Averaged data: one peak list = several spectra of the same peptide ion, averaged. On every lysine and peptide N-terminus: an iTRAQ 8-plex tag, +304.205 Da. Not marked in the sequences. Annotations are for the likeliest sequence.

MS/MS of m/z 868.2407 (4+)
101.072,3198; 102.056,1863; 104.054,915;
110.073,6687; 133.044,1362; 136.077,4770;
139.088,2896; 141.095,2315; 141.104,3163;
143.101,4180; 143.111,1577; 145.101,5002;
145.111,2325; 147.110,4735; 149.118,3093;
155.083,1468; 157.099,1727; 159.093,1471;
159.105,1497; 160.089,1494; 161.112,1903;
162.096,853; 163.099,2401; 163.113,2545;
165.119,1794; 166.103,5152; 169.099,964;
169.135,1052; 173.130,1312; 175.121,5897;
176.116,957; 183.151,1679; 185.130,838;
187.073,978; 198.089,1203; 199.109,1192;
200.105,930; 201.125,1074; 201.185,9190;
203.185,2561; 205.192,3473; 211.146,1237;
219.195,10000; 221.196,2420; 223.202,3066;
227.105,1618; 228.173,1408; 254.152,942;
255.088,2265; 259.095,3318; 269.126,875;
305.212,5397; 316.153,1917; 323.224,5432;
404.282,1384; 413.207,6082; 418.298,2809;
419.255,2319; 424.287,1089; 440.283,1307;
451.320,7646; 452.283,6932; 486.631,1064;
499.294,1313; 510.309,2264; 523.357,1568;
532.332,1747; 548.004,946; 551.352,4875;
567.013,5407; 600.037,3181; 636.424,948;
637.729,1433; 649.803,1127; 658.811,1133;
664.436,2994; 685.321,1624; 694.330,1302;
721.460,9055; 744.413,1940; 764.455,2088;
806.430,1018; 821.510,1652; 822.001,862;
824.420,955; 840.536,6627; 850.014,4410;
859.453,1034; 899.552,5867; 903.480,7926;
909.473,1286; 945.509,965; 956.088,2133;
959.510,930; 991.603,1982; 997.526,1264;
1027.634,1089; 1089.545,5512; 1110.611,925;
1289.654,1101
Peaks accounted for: 175.121 = y1, 806.430 = y7, 903.480 = y8, 1089.545 = y10, 1289.654 = y12, 499.294 = b2, 486.631 = b8 3+, 510.309 = b9 3+, 821.510 = b10 2+, 548.004 = b10 3+, 850.014 = b11 2+, 567.013 = b11 3+, 899.552 = b12 2+, 600.037 = b12 3+, 956.088 = b13 2+, 637.729 = b13 3+, 991.603 = b14 2+, 101.072 = Q immonium, 102.056 = E immonium, 104.054 = M immonium, 110.073 = H immonium, 305.212 = cleaved tag, 822.001 = b10 2+ M+1
Suggested sequence: GHIINKGEAIGVIAAQSIGEPGTQLTMR
Confidence: secure, 99%
Other contenders: nothing close
Monoisotopic mass: 3468.9336 Da
Cleavages seen: 13 of 27
Residues the ladder does not order: G1-H2, I3-E8, A15-Q16, S17-I18, G19-E20, G22-M27

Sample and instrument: The sample originates from Escherichia coli. The peptide ions were fragmented by HCD.